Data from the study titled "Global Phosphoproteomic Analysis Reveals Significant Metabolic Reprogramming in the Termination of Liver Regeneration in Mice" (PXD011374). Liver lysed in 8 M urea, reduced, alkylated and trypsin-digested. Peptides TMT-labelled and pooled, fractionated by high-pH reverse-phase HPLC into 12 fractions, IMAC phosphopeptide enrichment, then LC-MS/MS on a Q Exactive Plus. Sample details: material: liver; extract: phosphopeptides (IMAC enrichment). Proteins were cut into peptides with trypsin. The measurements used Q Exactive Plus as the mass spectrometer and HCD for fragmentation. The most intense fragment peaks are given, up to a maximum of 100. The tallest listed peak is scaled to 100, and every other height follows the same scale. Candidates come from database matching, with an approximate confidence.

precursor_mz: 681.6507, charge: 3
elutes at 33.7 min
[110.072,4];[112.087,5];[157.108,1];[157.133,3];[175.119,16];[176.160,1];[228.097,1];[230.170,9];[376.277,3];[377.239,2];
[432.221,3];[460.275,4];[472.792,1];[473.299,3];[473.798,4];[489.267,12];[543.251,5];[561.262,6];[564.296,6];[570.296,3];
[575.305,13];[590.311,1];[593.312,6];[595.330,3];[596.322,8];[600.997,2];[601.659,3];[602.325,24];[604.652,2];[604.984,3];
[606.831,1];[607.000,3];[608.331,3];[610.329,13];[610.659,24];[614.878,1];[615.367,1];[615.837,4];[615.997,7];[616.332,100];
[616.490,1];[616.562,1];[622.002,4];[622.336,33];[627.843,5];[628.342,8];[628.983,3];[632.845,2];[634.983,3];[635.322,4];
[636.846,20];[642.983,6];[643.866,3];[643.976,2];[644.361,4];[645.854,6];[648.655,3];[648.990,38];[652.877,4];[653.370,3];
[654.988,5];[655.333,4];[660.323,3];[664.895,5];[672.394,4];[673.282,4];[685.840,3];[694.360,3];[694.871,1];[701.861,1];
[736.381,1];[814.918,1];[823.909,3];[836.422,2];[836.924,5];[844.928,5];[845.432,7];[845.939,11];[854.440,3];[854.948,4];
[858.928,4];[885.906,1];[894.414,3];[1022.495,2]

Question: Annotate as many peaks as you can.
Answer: 175.119 [y1 +R], 432.221 [y3 +QE], 561.262 [y4 +E], 595.330 [y7 2+ +RK(+229.16)D], 685.840 [y8 2+ +T(+79.97)], 377.239 [b1 +(+229.16)-F], 673.282 [b3 +T(+79.97)D], 157.108 [y1-H2O], 543.251 [y4-H2O], 636.846 [y8-H3PO4 2+], 694.360 [y9-H3PO4 2+], 460.275 [b2-H3PO4], 575.305 [b3-H3PO4], 648.990 [precursor-H3PO4 3+], 112.087 [R-NH3 immonium], 230.170 [whole tag]

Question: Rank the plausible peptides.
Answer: (+229.16)-FT(+79.97)DT(+79.97)RK(+229.16)DEQER (confidence 0.99)

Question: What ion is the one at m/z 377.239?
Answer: At m/z 377.239: b1, corresponding to the first residue (F), charge 1+.

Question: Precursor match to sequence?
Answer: Theoretical m/z 681.6498; mass error +1.3 ppm.